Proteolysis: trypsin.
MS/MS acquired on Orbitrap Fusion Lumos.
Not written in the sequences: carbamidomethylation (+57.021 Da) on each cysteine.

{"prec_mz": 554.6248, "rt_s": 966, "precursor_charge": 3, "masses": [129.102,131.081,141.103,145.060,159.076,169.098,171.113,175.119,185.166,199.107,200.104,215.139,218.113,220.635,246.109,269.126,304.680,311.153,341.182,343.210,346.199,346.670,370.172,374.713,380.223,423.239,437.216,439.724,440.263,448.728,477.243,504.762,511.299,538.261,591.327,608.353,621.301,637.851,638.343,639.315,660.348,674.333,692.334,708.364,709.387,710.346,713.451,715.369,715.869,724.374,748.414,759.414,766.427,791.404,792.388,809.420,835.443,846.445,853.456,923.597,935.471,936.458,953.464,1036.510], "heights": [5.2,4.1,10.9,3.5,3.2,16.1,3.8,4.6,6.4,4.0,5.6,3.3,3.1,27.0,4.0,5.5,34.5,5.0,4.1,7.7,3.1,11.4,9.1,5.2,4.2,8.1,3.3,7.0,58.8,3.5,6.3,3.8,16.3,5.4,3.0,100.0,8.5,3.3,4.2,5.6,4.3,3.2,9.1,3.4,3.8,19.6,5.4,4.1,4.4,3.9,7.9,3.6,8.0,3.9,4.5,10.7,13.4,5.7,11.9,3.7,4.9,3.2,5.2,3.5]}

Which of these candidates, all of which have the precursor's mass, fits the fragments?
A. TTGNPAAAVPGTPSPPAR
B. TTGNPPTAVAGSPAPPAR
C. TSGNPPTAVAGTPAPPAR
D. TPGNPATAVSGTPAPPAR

D.

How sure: very strong, 99%
Ions assigned: 608.353 y(6); 440.263 y(4); 304.680 y(6) 2+; 220.635 y(4) 2+; 710.346 b(8); 511.299 y(5); 169.098 int(PA); 835.443 y(9)-H2O; 853.456 y(9); 141.103 int(PA-CO); 809.420 b(9); 370.172 b(4); 692.334 b(8)-H2O; 621.301 b(7)-H2O; 423.239 y(4)-NH3; 766.427 y(8); 748.414 y(8)-H2O; 343.210 y(3); 639.315 b(7); 269.126 int(PGN); 538.261 b(6); 953.464 b(11); 374.713 y(8)-H2O 2+; 935.471 b(11)-H2O; 175.119 y(1); 792.388 b(9)-NH3; 638.343 y(14)-NH3 2+; 131.081 int(GT-CO); 341.182 int(PATA); 199.107 b(2); 246.109 int(SGT); 791.404 b(9)-H2O; 709.387 y(7); 171.113 a(2); 145.060 int(SG); 1036.510 b(12)-H2O; 637.851 y(14)-H2O 2+; 437.216 int(PGNPA); 159.076 int(GT); 936.458 b(11)-NH3; 346.199 y(7)-H2O 2+; 591.327 y(6)-NH3